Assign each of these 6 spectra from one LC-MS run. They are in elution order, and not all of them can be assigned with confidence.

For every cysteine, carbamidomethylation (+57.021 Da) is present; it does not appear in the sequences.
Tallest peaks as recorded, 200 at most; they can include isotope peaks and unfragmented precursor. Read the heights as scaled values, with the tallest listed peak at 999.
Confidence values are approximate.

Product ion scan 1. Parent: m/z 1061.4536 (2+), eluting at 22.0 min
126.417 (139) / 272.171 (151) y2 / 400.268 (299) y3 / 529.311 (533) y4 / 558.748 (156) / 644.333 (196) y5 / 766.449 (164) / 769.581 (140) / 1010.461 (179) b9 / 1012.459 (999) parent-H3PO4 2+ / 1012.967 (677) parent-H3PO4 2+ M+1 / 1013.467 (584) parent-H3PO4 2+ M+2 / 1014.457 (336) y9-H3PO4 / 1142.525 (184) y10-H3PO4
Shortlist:
- KSSSFSEEKGES(ph)DDEKPR - 45%
- KS(ph)SSFSEEKGESDDEKPR - 10%
- KSSS(ph)FSEEKGESDDEKPR - 10%
- KSSSFS(ph)EEKGESDDEKPR - 10%
The fragments leave the site open.

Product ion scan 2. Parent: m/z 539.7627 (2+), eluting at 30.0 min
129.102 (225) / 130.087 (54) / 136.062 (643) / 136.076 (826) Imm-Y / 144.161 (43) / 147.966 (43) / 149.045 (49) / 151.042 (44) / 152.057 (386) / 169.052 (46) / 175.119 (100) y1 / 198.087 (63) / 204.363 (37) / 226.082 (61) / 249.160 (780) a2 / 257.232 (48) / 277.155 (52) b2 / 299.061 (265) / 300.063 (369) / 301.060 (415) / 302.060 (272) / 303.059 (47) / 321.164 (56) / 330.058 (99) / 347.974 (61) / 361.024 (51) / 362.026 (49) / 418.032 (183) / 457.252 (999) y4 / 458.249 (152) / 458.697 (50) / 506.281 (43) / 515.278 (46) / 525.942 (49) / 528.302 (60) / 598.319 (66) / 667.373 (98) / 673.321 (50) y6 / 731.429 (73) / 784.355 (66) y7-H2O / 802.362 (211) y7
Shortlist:
- YIETDPANR - 55%

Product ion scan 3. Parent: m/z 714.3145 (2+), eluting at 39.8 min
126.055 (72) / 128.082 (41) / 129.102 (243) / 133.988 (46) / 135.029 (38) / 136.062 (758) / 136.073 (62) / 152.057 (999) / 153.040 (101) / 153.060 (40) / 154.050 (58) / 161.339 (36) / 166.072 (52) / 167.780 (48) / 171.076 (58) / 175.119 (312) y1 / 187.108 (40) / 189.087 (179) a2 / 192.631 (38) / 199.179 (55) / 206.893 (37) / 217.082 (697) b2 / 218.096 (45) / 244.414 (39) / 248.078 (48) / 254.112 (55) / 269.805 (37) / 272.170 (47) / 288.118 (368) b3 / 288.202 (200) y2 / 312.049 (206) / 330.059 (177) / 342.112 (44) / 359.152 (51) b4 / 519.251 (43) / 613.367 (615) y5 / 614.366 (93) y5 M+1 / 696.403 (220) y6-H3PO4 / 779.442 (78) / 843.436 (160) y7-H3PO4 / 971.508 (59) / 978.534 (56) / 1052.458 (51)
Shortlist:
- SEAAQM(ox)T(ph)PEVLR - 98%
Modifications: oxidation on M6 and phosphorylation on T7
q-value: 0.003

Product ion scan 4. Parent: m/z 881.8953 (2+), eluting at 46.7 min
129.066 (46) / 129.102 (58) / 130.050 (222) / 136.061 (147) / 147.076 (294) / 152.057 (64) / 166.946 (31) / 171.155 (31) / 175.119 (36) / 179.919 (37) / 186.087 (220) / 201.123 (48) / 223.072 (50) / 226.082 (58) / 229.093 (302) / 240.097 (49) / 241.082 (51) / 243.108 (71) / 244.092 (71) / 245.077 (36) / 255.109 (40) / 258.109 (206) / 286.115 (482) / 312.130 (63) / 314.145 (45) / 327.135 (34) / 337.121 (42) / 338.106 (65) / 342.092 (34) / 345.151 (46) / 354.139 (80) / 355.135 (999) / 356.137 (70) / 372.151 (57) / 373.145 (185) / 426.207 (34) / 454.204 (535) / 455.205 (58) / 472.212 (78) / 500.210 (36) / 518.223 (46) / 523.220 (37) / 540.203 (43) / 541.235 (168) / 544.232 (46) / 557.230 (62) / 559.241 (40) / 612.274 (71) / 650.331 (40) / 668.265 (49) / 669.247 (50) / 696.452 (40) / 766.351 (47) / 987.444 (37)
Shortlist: unidentified

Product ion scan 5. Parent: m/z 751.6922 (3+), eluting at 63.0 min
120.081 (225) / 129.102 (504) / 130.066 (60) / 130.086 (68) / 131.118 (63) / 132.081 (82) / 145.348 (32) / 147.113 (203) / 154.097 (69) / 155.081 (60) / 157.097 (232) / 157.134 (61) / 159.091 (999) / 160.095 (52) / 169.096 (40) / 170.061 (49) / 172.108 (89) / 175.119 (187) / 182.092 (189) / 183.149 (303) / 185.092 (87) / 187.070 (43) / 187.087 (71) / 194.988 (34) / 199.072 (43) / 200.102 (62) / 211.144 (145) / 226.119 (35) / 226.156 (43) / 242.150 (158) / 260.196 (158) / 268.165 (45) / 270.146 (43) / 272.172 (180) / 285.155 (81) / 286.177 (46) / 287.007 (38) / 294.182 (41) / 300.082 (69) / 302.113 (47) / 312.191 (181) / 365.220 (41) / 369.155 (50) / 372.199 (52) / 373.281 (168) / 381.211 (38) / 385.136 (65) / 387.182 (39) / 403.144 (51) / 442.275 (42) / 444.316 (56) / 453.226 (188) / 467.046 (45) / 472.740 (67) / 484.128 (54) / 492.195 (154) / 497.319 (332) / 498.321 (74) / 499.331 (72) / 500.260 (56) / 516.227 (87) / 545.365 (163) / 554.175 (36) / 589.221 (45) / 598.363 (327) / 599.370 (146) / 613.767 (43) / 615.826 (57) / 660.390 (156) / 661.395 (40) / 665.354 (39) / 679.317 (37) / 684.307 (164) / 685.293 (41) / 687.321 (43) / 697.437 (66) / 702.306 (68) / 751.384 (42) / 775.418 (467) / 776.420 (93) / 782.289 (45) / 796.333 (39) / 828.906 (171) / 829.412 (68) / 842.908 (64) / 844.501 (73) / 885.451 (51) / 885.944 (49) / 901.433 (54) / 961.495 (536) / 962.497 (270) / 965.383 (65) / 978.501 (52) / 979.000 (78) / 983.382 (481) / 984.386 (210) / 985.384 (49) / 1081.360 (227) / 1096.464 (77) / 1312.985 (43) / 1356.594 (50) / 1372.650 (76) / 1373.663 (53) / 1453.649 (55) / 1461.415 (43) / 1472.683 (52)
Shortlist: no reliable match

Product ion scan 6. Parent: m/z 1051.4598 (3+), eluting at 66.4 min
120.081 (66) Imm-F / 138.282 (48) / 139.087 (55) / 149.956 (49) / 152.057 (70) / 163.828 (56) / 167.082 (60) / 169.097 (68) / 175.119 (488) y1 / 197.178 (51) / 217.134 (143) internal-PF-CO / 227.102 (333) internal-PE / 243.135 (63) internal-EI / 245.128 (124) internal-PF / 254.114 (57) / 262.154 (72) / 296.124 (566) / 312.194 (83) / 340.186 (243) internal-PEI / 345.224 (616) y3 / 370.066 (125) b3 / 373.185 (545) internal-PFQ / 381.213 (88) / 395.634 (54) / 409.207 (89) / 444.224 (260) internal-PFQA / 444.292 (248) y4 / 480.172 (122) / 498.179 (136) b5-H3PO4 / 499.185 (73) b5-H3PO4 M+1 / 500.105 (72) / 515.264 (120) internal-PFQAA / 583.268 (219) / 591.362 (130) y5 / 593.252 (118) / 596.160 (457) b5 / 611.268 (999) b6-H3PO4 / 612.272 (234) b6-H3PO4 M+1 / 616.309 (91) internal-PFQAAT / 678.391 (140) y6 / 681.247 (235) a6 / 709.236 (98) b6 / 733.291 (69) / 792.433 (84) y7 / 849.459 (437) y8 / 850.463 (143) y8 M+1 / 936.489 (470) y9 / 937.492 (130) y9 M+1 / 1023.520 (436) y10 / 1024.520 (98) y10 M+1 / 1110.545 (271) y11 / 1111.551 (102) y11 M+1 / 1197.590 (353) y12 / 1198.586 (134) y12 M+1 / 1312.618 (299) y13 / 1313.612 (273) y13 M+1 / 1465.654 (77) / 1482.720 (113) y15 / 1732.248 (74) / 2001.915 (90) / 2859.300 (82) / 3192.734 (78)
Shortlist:
- SDS(ph)PEIPFQAATGSSDGLDSSSSGNSFVGLR - 90%
- S(ph)DSPEIPFQAATGSSDGLDSSSSGNSFVGLR - 10%
The fragments leave the site open.
Modifications: phosphorylation on S3

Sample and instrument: The origin of the sample is Mus musculus. Conditions of this sample: material: CD11b+ myeloid bone marrow cells; genotype: Ptpn11 D61G heterozygous; time: 2 h; medium: serum-free medium; extract: TiO2-enriched phosphopeptides. The protease used was trypsin. Tandem mass spectra were obtained on Q Exactive.